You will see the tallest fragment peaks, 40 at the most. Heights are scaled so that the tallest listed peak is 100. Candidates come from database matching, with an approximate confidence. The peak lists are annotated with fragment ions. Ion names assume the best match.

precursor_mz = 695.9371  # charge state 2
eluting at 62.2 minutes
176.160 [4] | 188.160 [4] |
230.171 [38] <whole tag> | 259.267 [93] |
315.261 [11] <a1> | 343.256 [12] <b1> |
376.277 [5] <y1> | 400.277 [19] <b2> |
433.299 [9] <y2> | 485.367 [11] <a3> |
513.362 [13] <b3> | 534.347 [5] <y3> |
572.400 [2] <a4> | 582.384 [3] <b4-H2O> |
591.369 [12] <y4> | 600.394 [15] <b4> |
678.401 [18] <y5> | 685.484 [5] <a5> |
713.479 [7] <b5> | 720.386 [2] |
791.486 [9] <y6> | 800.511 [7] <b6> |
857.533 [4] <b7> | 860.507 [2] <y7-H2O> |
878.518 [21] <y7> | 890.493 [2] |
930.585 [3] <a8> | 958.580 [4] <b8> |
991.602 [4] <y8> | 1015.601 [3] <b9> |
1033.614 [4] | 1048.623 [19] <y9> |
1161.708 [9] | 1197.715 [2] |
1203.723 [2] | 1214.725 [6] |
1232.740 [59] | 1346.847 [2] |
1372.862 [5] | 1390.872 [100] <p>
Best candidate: (tmt)-LGISLSGTGK(tmt)
Match confidence: firm, 99%
Modifications: a TMT 6/10/11-plex tag on the N-terminus and a TMT 6/10/11-plex tag on K10 | Chemical formula: C56[13C]8H113N13[15N]2O18 | Calculated mass: 1389.8597 Da | Share of listed intensity explained: 65% | From protein: Small ribosomal subunit protein uS4 (rpsD, P21466) | Species: Bacillus subtilis | Neutral mass: 1389.860 Da

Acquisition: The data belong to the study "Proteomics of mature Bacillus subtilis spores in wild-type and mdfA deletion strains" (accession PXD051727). The sample was prepared from Bacillus subtilis PY79. Experimental condition: strain: PY79; material: mature spores; extract: high pH reversed-phase peptide fraction; fraction: 7. Proteins were cut into peptides with trypsin. Acquired on Orbitrap Fusion.